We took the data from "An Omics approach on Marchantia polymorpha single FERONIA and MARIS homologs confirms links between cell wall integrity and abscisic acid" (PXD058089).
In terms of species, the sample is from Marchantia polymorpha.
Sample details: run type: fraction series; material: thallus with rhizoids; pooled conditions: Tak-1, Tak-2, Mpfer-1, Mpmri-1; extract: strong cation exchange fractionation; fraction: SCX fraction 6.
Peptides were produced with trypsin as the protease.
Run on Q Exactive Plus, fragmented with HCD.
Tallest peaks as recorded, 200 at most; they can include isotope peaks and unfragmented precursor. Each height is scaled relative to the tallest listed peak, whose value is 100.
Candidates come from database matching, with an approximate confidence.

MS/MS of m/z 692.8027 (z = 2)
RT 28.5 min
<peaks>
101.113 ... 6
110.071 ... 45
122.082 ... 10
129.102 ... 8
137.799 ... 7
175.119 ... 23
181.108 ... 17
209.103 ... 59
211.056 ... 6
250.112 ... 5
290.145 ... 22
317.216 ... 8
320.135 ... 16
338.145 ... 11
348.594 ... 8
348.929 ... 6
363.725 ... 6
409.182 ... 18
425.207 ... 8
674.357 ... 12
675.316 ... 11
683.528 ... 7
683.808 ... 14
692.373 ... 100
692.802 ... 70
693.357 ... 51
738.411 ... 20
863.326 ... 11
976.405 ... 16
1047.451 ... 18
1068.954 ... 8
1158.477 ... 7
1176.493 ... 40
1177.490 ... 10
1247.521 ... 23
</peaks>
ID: HAEALEEAEDDR
Reliability: 0.99
Close rivals: none in contention
PTMs: none
Elemental formula: C55H85N17O25
Mass error: +0.4 ppm
Matched intensity: 59%
Cleavages seen: 7 of 11
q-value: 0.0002
Observed mass: 1383.591 Da
Residues whose order the peaks leave open: E6-D10
Ions assigned: y1 = 175.119, y2 = 290.145, y7 = 863.326, y8 = 976.405, y9 = 1047.451, y10 = 1176.493, y11 = 1247.521, b2 = 209.103, b3 = 338.145, b4 = 409.182, y10-H2O = 1158.477, b3-H2O = 320.135, a2 = 181.108, precursor-H2O++ = 683.808, precursor++ = 692.802, imm(H) = 110.071, y10 isotope = 1177.490